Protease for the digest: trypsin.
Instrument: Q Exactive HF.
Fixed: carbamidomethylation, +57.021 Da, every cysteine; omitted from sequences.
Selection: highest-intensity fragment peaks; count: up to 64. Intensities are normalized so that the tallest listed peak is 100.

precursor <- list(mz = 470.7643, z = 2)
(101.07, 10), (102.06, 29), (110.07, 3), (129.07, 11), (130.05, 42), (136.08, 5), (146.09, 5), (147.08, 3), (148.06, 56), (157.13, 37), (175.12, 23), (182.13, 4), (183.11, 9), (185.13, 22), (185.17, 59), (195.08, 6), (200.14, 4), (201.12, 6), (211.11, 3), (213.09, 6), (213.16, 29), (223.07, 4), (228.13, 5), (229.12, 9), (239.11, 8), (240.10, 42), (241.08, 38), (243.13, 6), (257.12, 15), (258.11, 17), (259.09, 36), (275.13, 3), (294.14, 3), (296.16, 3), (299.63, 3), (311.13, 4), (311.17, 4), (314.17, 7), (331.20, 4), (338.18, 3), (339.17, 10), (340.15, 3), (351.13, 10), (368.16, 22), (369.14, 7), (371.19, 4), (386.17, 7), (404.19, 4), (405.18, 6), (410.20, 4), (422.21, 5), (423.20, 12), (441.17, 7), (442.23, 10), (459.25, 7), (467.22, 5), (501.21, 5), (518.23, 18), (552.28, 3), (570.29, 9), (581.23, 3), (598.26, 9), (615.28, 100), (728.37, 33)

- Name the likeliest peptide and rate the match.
  VILPNNDR (prob. 99%)

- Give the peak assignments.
  y1 = 175.12; y3 = 404.19; y4 = 518.23; y5 = 615.28; y6 = 728.37; b2 = 213.16; y4-NH3 = 501.21; y5-NH3 = 598.26; y5-NH3++ = 299.63; a2 = 185.17; PNND internal = 441.17

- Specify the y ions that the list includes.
  y1, y3, y4, y5 and y6.

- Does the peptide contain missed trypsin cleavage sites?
  It has none.

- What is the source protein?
  Glutamyl endopeptidase (sspA, P0C1U8, Staphylococcus aureus), residues 69 to 76.

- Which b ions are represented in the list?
  b2.